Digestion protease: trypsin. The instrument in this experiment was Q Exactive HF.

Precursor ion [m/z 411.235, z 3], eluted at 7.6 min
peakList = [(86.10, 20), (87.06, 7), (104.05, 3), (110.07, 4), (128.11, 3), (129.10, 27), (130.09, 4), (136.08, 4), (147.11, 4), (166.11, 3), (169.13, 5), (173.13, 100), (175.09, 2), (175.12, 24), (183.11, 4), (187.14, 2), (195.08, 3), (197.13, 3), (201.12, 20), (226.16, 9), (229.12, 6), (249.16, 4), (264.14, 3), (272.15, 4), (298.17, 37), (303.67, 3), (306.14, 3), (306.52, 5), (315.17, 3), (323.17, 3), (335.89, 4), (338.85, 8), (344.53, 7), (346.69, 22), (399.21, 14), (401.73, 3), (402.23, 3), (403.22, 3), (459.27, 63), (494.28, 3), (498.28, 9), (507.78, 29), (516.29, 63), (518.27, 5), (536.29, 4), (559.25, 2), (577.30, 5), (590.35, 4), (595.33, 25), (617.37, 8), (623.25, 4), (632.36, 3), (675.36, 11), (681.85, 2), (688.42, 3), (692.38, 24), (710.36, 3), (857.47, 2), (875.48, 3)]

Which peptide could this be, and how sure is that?
SINPKPTYRR
Match confidence: 0.99

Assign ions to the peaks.
mz,ion
175.12,y1
166.11,y2++
494.28,y3
595.33,y4
298.17,y4++
692.38,y5
346.69,y5++
459.27,y7++
306.52,y7+++
516.29,y8++
344.53,y8+++
201.12,b2
315.17,b3
675.36,y5-NH3
507.78,y8-NH3++
183.11,b2-H2O
173.13,a2
226.16,int. PK
518.27,int. PTYR
86.10,Imm-L/I
87.06,Imm-N
136.08,Imm-Y